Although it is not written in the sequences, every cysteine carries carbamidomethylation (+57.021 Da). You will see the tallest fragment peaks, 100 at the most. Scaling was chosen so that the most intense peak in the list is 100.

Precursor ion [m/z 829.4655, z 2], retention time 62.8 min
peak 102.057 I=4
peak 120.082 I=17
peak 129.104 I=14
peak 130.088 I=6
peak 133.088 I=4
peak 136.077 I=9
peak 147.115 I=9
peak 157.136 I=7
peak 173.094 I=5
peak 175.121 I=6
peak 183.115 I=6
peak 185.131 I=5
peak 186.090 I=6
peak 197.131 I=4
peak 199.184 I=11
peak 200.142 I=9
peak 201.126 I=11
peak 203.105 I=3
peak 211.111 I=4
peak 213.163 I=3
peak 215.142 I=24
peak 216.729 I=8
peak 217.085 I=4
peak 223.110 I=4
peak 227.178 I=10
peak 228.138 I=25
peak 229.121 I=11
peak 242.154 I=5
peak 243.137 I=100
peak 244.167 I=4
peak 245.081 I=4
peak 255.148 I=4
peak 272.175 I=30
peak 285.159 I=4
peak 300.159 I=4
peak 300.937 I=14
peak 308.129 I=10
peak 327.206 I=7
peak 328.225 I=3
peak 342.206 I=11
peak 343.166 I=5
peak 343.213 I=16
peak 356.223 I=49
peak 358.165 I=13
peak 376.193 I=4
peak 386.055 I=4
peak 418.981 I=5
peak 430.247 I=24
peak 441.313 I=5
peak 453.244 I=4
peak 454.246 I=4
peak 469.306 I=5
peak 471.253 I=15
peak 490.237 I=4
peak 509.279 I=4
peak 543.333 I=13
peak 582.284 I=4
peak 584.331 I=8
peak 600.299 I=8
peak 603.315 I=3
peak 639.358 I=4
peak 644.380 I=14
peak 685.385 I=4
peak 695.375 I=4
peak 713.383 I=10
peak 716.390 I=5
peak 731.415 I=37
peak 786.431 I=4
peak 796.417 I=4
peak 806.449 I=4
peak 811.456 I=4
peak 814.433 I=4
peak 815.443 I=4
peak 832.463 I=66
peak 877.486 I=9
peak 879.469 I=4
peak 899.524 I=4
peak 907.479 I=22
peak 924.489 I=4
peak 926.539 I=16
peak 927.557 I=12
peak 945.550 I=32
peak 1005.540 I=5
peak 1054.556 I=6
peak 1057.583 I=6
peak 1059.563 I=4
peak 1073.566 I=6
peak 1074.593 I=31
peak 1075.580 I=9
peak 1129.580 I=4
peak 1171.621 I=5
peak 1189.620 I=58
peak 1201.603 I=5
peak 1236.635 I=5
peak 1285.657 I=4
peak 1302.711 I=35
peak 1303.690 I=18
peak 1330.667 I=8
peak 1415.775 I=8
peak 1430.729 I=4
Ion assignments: imm(E) 102.057 | y1 175.121 | int(IS-H2O) 183.115 | int(IL-CO) 199.184 | int(IS) 201.126 | a2 215.142 | int(DE-CO) 217.085 | int(IL) 227.178 | int(LD) 229.121 | b2 243.137 | int(DE) 245.081 | y2-NH3 255.148 | y2 272.175 | a3 328.225 | int(ILD) 342.206 | y3 343.213 | b3 356.223 | int(LDE) 358.165 | y4 430.247 | a4 441.313 | b4 469.306 | int(EILD) 471.253 | y5 543.333 | b5 584.331 | y6 644.380 | a6 685.385 | b6-H2O 695.375 | b6 713.383 | y7 731.415 | y8-NH3 815.443 | y8 832.463 | y9 945.550 | y10 1074.593 | y11-H2O 1171.621 | y11 1189.620 | y12 1302.711
ID: LEILDELTSTISAPR
Estimated probability: 99%
Modifications: none
Calculated monoisotopic mass: 1656.8934 Da
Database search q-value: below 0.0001
Protein match: Polyribonucleotide nucleotidyltransferase (pnp, A0A7Z8CYB3)

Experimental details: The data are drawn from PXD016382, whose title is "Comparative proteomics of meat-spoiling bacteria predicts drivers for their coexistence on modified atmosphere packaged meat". Recorded for this sample: material: bacterial cells; medium: meat simulation medium; time: exponential growth phase. Proteins were cut into peptides with trypsin. MS instrument: Q Exactive HF-X | fragmentation: HCD.